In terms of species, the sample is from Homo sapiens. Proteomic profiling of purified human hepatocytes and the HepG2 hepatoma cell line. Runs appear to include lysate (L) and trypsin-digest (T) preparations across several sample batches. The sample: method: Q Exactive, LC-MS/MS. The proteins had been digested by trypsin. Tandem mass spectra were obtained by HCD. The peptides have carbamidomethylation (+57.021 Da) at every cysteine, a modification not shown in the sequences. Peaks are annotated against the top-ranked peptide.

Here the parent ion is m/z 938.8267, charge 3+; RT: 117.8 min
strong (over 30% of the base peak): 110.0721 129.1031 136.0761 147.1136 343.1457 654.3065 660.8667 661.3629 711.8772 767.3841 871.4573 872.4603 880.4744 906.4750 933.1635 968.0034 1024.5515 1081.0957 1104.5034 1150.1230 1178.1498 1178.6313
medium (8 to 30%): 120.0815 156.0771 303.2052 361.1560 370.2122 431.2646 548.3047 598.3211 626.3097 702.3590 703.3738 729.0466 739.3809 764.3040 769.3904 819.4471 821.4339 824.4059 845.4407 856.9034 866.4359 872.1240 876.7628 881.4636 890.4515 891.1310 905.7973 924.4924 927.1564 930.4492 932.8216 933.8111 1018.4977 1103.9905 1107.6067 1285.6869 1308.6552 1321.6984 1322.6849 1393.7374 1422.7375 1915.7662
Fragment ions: y1 147.1136; y3 303.2052; y4 431.2646; y10^2+ 548.3047; y12 1321.6984; y12^2+ 661.3629; y13 1422.7375; y13^2+ 711.8772; y14^2+ 769.3904; y19^2+ 968.0034; y20^2+ 1024.5515; y21^2+ 1081.0957; y23^2+ 1178.1498; y25^3+ 872.1240; b3 361.1560; b6 654.3065; b7 767.3841; b8 880.4744; b11 1107.6067; y1-18 129.1031; y13-17^2+ 703.3738; y16-18^2+ 845.4407; b3-18 343.1457; a6 626.3097; prec-18^3+ 932.8216; prec-17^3+ 933.1635; immonium H 110.0721
Putative IDs:
* VTCVGHIIGAVVADTPEHTQRAAQGVK - high, 99%
Mods: only the fixed ones | Chemical formula: C120H200N38O38S | Monoisotopic mass: 2813.4606 Da | Intensity explained: 57% | Protein match: Xanthine dehydrogenase/oxidase (XDH, P47989) | Protein positions: 661-687 | Precursor neutral mass: 2813.458 Da